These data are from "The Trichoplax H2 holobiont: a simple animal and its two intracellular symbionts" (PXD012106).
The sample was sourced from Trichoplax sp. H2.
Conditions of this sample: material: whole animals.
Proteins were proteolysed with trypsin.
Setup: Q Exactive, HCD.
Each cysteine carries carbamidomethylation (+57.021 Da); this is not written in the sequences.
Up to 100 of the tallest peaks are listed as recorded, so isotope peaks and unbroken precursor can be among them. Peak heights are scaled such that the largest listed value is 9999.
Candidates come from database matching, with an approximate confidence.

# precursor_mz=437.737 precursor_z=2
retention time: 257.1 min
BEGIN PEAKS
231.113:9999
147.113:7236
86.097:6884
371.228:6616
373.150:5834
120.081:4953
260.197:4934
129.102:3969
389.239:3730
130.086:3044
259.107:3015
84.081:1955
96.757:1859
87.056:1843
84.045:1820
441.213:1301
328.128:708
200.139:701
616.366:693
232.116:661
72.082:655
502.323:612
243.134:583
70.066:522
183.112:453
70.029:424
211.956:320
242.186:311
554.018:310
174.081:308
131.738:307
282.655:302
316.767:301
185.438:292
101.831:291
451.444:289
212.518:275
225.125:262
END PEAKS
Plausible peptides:
#1 (pyro)-QFNIELK | confident
Explained intensity: 88%; Cleavages seen: 5 of 6; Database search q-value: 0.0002; Protein match: Lipoxygenase domain-containing protein (TRIADDRAFT_63720, B3RR87); Protein positions: 623-629; Stretches of unproven order: Q1-F2
Peak assignments: a1 (84.045) | Imm-K-17 (84.081) | Imm-L/I (86.097) | Imm-N (87.056) | Imm-F (120.081) | y1-18 (129.102) | y1-17 (130.086) | y1 (147.113) | internal-IE-18 (225.125) | a2 (231.113) | a2+i (232.116) | y2-18 (242.186) | internal-IE (243.134) | b2 (259.107) | y2 (260.197) | y3-18 (371.228) | b3 (373.150) | y3 (389.239) | y4 (502.323) | y5 (616.366)